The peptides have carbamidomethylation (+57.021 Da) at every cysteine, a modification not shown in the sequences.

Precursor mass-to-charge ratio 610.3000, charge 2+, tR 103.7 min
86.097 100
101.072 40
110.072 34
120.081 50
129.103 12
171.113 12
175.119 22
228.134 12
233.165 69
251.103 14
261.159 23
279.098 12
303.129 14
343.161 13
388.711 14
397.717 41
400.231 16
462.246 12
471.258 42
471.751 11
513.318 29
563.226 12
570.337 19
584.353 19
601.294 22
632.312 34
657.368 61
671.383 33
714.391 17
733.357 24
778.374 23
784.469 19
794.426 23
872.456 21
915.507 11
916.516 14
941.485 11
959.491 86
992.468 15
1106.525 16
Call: LNDVEASTGWK
Match probability: 90%
Calculated mass: 1218.5881 Da; Bond coverage: 3 of 10; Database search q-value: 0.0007; Precursor neutral mass: 1218.585 Da
Fragment annotation: imm L/I = 86.097; y1-18 = 129.103; b2 = 228.134; b3 = 343.161; p-18^2 = 601.294; y7 = 778.374; y9 = 992.468
Likely also present: LFSGTSNPGLAR, charge 2, m/z 610.33; its peaks: y1 = 175.119; b2 = 261.159; y5 = 513.318; y7 = 714.391; y9 = 872.456; y10 = 959.491

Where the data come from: enzyme=trypsin. Spectra from Q Exactive, fragmentation method HCD.